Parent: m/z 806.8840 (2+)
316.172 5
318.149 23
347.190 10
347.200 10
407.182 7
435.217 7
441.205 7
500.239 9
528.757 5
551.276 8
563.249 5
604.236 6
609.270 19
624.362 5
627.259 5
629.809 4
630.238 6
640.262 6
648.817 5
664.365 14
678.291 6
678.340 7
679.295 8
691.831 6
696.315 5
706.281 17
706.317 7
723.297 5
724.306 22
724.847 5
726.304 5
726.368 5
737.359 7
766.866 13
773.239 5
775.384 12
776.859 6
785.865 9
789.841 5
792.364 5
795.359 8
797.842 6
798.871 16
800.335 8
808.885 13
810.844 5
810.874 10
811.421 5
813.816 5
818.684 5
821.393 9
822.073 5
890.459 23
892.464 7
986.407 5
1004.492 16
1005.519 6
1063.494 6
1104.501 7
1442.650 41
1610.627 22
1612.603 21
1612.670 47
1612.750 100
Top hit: GIM(+15.99)YQNPELGFAEK (near certain)
Theoretical neutral mass: 1611.7603 Da; Precursor error: -4.2 ppm; Backbone bonds with an ion: 7 of 13; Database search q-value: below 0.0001; From protein: Orotidine-5'-phosphate decarboxylase (Amuc_1223, B2URG3); Protein's organism: Akkermansia muciniphila; Stretches of unproven order: G1-I2, Y4-Q5, P7-E8, G10-F11, A12-K14
Peak labels: 347.190 (y3+); 551.276 (y5+); 664.365 (y6+); 890.459 (y8+); 1004.492 (y9+); 1442.650 (y12+); 318.149 (b3+); 609.270 (b5+); 775.384 (y7-H2O+); 706.281 (b6-NH3+); 1612.750 (parent+)

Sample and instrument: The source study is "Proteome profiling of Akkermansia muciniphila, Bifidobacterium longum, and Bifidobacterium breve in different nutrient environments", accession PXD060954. Source organism: Akkermansia muciniphila ATCC BAA-835. The protease used was trypsin. The measurements were made on timsTOF Pro.